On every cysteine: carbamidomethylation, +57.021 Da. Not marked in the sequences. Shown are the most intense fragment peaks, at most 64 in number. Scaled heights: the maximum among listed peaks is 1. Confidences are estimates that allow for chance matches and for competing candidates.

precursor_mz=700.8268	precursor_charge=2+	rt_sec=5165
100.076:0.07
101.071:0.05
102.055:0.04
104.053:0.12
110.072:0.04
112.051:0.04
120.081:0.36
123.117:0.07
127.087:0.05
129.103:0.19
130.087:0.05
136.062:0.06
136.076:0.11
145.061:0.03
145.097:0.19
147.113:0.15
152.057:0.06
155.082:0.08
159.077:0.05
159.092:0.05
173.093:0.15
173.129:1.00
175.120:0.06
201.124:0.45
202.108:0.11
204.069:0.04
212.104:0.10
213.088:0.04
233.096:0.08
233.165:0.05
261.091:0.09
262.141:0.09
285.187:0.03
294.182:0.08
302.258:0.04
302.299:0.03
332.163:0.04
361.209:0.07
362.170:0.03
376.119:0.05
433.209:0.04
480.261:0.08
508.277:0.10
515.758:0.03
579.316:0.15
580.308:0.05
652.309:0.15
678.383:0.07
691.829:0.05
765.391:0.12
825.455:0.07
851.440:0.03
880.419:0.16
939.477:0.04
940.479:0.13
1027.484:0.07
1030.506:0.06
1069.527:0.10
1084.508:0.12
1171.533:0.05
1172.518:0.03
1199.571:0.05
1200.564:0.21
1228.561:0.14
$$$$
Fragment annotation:
- 147.113: y(1) +K
- 294.182: y(2) +F
- 480.261: y(3) +W
- 652.309: y(5) +GD
- 765.391: y(6) +L
- 880.419: y(7) +D
- 1027.484: y(8) +F
- 1084.508: y(9) +G
- 1171.533: y(10) +S
- 1228.561: y(11) +G
- 173.093: b(2) +AT
- 129.103: y(1)-H2O
- 130.087: y(1)-NH3
- 155.082: b(2)-H2O
- 212.104: b(3)-H2O
- 145.097: a(2)
- 691.829: parent-H2O^2
- 433.209: int(GFDL)
- 120.081: immonium F
- 159.092: immonium W
Sequence: ATGSGFDLGDWFK
Estimated probability: 0.99
Other possibilities: nothing close
Chemical formula: C65H89N15O20 | Calculated mass: 1399.6408 Da | Error: -1.3 ppm | Protein: NADH:ubiquinone oxidoreductase complex I (Esi_0013_0187, D8LEE1) | Protein positions: 49-61 | Protein's organism: Ectocarpus siliculosus | Precursor neutral mass: 1399.639 Da | Termini: one end was not made by the enzyme | Stretches of unproven order: A1-T2, G9-D10

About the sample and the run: Sampled organism(s): Ectocarpus siliculosus. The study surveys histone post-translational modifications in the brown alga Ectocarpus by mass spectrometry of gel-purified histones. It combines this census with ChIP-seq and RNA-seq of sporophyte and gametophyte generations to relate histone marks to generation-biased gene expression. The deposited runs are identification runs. Conditions of this sample: strain: Ec32; material: histones from isolated nuclei; extract: acid-extracted histones, SDS-PAGE gel band, protease digest. The protease used was trypsin. Data were collected with HCD fragmentation on Q Exactive HF-X.